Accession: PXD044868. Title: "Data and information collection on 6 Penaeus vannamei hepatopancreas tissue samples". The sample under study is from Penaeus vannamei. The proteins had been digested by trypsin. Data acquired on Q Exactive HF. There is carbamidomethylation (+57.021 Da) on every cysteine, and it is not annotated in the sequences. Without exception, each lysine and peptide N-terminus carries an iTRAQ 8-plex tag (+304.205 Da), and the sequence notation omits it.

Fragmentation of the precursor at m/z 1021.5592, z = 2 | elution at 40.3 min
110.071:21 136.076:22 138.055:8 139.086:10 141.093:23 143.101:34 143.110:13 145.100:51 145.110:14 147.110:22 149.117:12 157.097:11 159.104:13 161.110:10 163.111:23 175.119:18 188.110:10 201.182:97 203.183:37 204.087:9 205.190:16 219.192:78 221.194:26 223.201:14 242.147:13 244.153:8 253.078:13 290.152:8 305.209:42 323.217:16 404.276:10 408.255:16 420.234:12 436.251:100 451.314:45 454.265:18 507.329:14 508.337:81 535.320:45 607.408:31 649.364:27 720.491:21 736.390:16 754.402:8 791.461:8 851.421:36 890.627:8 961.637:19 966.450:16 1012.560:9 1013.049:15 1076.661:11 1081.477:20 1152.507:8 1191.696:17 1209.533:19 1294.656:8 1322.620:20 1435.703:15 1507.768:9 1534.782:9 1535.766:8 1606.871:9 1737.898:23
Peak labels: y1 = 451.314, y2 = 508.337, y3 = 607.408, y4 = 720.491, y7 = 961.637, y8 = 1076.661, y9 = 1191.696, y12 = 1507.768, y12++ = 754.402, y13 = 1606.871, b1 = 436.251, b2 = 535.320, b3 = 649.364, b4 = 736.390, b5 = 851.421, b6 = 966.450, b7 = 1081.477, b8 = 1152.507, b9 = 1209.533, b10 = 1322.620, b11 = 1435.703, b12 = 1534.782, a1 = 408.255, a2 = 507.329, precursor-H2O++ = 1012.560, precursor-NH3++ = 1013.049, int. VG = 157.097
Matches: {"MVNSN[Deamidated]DDAGLLVGK": 0.99}
Mods: deamidation on N5; Elemental formula: C73[13C]14H148N22[15N]2O29S; Precursor mass error: +3.1 ppm; Intensity explained: 46%; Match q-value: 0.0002; Order not fixed by the main ion series: none